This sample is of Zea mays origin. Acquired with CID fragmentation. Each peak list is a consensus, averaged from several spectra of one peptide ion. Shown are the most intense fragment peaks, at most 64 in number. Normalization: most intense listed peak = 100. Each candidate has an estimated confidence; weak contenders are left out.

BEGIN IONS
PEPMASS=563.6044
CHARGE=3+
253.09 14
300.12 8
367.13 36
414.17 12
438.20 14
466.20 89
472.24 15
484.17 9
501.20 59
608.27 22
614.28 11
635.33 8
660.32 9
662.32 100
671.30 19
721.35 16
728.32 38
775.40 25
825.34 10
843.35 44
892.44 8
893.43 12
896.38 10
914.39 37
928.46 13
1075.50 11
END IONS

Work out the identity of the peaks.
253.09 [b2]; 300.12 [y3]; 367.13 [b3]; 414.17 [y4]; 438.20 [a4]; 466.20 [b4]; 484.17 [y5-NH3]; 501.20 [y5]; 614.28 [y6]; 662.32 [b6]; 671.30 [y7]; 728.32 [y8]; 775.40 [b7]; 825.34 [y9-H2O]; 843.35 [y9]; 896.38 [y10-H2O]; 914.39 [y10]; 1075.50 [b11]

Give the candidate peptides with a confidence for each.
DHNVPVIADGGISNSGH
How sure: 99%

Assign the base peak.
You are looking at b6 at m/z 662.32, which corresponds to the first 6 residues (DHNVPV), charge 1+.

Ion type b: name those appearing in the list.
b2, b3, b4, b6, b7 and b11.